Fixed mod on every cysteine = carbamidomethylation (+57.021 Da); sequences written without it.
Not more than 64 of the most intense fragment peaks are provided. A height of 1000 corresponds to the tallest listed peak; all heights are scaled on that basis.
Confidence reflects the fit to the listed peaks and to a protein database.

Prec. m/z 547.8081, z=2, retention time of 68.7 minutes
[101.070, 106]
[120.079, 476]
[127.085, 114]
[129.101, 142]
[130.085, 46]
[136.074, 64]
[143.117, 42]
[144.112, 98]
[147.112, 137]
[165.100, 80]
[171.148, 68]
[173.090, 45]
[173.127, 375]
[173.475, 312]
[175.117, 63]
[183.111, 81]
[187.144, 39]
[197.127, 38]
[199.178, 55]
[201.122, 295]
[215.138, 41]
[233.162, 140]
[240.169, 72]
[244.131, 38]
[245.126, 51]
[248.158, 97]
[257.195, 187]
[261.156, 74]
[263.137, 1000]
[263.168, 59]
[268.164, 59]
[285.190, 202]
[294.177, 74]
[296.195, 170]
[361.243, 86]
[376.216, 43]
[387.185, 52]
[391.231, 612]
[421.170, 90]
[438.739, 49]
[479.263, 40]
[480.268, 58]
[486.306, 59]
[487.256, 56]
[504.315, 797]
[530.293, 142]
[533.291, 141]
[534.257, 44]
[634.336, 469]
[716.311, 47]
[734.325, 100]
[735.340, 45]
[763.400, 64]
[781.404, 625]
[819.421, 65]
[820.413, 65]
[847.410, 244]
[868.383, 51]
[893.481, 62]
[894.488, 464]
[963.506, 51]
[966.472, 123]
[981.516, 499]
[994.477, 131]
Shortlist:
- ISLFTGDITK [99%]
Intensity explained: 43%
Precursor neutral mass: 1093.602 Da
Assignments:
120.08 → immonium F
129.10 → y1-H2O
130.09 → y1-NH3
147.11 → y1
173.13 → a2
183.11 → b2-H2O
201.12 → b2
248.16 → y2
296.20 → b3-H2O
361.24 → y3
387.19 → int TGDI
421.17 → int FTGD
438.74 → y8-H2O(2+)
533.29 → y5
634.34 → y6
763.40 → y7-H2O
781.40 → y7
894.49 → y8
963.51 → y9-H2O
981.52 → y9

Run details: Biological source: Labeo rohita. Proteomic comparison of intestine tissue of Labeo rohita (rohu) infected with Aeromonas hydrophila versus PBS-injected controls, sampled 48 hours after challenge. Label-free discovery proteomics on four pooled samples per group, with targeted SRM validation. Cleavage enzyme: trypsin. Which instrument and fragmentation? Orbitrap Fusion and HCD.